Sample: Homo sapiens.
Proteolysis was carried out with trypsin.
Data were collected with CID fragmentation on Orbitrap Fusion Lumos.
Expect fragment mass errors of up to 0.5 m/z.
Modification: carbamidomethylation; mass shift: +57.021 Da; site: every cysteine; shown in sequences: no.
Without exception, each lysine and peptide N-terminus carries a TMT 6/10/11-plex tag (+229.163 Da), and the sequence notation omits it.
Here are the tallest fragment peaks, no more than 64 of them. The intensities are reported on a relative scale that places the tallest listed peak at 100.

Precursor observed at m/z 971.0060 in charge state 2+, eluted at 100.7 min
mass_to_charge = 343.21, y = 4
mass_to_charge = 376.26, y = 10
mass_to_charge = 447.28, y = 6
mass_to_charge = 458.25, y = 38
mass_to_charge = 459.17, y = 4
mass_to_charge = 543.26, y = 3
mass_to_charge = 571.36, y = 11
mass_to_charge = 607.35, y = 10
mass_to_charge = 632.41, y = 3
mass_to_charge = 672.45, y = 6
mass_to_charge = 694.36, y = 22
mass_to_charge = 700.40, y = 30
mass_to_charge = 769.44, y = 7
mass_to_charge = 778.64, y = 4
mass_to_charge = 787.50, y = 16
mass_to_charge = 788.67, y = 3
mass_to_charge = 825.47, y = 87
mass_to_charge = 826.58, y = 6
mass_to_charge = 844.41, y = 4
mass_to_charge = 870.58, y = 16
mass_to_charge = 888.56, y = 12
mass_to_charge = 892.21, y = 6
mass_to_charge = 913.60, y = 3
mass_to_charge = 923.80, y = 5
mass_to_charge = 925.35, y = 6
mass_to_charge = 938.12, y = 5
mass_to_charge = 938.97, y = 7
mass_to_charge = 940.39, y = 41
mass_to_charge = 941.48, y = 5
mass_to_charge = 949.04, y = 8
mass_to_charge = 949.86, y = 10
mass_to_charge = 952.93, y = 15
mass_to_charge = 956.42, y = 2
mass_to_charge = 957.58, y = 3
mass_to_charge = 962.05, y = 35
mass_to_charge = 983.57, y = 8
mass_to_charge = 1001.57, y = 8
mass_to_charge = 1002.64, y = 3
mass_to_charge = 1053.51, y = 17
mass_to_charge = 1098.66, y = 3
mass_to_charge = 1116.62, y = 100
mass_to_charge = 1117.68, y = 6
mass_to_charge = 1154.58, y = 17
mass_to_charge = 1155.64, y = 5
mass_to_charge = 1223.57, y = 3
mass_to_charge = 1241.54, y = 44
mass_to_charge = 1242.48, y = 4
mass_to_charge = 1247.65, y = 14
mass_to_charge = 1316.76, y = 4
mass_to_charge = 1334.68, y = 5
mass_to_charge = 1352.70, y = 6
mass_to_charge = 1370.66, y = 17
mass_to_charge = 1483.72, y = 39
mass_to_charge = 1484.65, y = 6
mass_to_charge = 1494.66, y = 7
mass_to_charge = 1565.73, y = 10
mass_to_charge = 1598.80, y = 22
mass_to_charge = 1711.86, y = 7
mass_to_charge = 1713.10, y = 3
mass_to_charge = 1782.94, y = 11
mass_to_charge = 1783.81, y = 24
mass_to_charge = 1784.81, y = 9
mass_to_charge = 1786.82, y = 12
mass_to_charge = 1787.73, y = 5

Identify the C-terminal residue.
Lysine, written K.

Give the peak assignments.
y(1): 376.26
y(2): 447.28
y(3): 607.35
y(4): 694.36
y(5): 825.47
y(6): 940.39
y(7): 1053.51
y(8): 1154.58
y(9): 1241.54
y(10): 1370.66
y(11): 1483.72
y(12): 1598.80
b(1): 343.21
b(2): 458.25
b(3): 571.36
b(4): 700.40
b(5): 787.50
b(6): 888.56
b(7): 1001.57
b(8): 1116.62
b(9): 1247.65
b(10): 1334.68
b(11): 1494.66
b(12): 1565.73
y(9)-H2O: 1223.57
y(10)-H2O: 1352.70
b(5)-H2O: 769.44
b(6)-H2O: 870.58
b(7)-H2O: 983.57
b(8)-H2O: 1098.66
b(10)-H2O: 1316.76
a(3): 543.26
a(4): 672.45
p-H2O++: 962.05
b(2) M+1: 459.17
b(5) M+1: 788.67
y(5) M+1: 826.58
y(6) M+1: 941.48
b(7) M+1: 1002.64
b(8) M+1: 1117.68
y(8) M+1: 1155.64
y(9) M+1: 1242.48
y(11) M+1: 1484.65

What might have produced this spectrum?
1) IDLESTIDMSCAK (99%)

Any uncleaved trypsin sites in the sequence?
None present.

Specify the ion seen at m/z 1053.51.
The ion at m/z 1053.51 is y(7), corresponding to the last 7 residues (IDMSCAK), charge 1+.

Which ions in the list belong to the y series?
y1, y2, y3, y4, y5, y6, y7, y8, y9, y10, y11 and y12.